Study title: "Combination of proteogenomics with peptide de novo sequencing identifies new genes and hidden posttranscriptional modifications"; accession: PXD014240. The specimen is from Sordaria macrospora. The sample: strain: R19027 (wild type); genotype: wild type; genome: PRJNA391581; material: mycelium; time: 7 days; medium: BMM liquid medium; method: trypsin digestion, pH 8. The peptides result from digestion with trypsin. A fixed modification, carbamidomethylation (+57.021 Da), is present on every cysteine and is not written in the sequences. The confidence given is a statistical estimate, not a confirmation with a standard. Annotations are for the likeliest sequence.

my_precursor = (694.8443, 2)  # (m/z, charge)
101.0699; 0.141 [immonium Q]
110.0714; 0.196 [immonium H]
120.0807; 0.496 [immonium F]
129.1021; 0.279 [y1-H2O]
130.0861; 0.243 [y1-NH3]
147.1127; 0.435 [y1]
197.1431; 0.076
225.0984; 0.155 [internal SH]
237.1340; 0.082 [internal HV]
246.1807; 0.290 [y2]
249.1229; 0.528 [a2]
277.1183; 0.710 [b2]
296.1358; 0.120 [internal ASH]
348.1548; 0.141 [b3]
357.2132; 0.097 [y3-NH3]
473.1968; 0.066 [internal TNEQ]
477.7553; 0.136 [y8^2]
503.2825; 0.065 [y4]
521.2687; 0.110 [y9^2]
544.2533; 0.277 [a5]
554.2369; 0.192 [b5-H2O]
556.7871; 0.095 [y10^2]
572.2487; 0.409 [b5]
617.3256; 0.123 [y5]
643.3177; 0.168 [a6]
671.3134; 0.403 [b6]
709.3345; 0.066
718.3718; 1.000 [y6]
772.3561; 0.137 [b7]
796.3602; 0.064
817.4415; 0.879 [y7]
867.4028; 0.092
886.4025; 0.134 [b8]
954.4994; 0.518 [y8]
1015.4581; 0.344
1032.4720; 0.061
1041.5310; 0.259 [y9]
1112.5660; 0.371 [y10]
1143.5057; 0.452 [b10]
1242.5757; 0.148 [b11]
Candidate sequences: {"FEASHVTNEQVK": "99%"}
Modifications: none | Molecular formula: C60H93N17O21 | Calculated mass: 1387.6732 Da | Bond coverage: 9 of 11 | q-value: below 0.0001 | From protein: Catalase (SMACR_06468, A0A8S8ZN54) | Residues: 503-514 | Precursor neutral mass: 1387.674 Da